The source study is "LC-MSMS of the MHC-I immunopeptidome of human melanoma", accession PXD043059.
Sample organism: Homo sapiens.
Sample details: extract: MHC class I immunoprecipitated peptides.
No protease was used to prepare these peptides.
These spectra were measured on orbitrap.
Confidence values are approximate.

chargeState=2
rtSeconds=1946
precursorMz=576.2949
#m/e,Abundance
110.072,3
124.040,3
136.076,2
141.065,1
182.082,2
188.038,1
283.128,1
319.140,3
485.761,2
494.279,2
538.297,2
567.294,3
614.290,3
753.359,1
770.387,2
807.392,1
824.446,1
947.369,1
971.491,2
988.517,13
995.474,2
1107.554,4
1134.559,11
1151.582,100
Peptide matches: {"RTSPGDRVTY": "90%"}
Mods: none
Elemental formula: C48H78N16O17
Matched intensity: 73%
Backbone bonds with an ion: 6 of 9
Neutral mass: 1150.575 Da
Order not shown by the fragments: T2-S3, P4-D6
Matched peaks:
ion	m/z
y1 +Y	182.082
y2 +T	283.128
y4 +RV	538.297
y7 +PGD	807.392
y9 +TS	995.474
b6	614.290
b7 +R	770.387
b9^2 +VT	485.761
b7-NH3	753.359
p-H2O^2	567.294
p	1151.582
imm. Y	136.076